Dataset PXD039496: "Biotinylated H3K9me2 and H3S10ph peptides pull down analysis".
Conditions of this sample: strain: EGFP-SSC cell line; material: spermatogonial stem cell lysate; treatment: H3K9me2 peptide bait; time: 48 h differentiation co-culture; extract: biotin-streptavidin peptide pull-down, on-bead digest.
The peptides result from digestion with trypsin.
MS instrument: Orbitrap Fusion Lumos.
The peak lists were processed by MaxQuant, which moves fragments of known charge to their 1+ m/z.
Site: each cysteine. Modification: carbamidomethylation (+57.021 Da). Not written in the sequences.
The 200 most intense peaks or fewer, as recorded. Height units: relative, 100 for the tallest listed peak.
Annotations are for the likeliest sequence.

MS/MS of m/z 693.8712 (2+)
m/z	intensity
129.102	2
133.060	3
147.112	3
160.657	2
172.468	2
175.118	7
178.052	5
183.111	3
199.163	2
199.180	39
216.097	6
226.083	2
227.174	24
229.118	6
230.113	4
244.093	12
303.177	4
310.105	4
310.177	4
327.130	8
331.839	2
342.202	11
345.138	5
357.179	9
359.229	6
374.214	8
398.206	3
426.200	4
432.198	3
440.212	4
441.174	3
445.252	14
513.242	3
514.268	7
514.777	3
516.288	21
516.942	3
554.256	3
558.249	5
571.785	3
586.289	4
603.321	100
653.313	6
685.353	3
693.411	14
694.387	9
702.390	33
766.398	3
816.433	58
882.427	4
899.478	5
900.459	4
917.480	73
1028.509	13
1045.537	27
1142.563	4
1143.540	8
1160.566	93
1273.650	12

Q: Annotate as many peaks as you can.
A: y(6) (603.32), y(11) (1160.57), y(9) (917.48), y(8) (816.43), a(2) (199.18), y(7) (702.39), y(10) (1045.54), b(2) (227.17), y(5) (516.29), y(4) (445.25), y(10)-NH3 (1028.51), int(DQ) (244.09), y(12) (1273.65), b(3) (342.20), int(LDQ) (357.18), y(11)-NH3 (1143.54), int(DQT-H2O) (327.13), y(3) (374.21), y(1) (175.12), y(10)-H2O^2 (514.27), int(LD) (229.12), int(TN) (216.10), int(DQT) (345.14), y(9)-H2O (899.48), y(2) (303.18), int(QT) (230.11), y(9)-NH3 (900.46), y(6)-NH3 (586.29), y(11)-H2O (1142.56), y(11)-H2O^2 (571.79), b(6) (685.35)

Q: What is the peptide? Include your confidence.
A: ILDQTNVSAAAQR
Match probability: 99%
Other contenders: none

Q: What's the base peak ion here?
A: m/z 603.321 represents y(6), namely the last 6 residues (SAAAQR), charge 1+.